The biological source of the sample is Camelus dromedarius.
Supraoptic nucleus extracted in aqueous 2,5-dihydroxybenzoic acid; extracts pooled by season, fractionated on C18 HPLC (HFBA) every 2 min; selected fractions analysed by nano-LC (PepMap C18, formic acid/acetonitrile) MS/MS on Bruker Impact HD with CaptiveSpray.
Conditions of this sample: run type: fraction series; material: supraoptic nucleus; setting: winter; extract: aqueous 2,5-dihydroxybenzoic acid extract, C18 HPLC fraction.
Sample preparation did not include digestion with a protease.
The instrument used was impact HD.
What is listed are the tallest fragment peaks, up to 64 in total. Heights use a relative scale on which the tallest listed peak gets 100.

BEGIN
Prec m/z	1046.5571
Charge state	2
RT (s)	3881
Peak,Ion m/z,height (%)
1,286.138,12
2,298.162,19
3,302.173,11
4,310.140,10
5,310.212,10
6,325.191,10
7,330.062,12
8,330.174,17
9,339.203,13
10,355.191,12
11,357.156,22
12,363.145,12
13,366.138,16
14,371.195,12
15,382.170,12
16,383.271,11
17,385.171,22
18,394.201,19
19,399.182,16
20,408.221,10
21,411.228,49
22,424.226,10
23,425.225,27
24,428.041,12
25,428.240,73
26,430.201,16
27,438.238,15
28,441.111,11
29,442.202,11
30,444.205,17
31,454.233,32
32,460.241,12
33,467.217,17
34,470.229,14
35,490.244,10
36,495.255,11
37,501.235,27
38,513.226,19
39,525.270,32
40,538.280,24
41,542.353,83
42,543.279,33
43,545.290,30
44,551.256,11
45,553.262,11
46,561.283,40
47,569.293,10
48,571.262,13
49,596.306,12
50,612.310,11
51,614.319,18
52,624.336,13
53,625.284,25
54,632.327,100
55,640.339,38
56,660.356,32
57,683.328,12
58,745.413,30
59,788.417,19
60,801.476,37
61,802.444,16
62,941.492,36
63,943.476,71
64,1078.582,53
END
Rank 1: STISTAVQSTGKSVISGGLDAL - 0.90
Elemental formula: C88H154N24O34 | Backbone bonds with an ion: 8 of 21 | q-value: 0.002 | Species: Camelus dromedarius | Stretches of unproven order: S1-I3, S4-T5, S9-V14, G17-L22
Peak assignments:
* 286.138 = int. GLD
* 302.173 = b3
* 371.195 = b4-H2O
* 490.244 = b5
* 543.279 = b6-H2O
* 545.290 = y6
* 561.283 = b6
* 614.319 = y7-H2O
* 632.327 = y7
* 660.356 = b7
* 745.413 = y8
* 788.417 = b8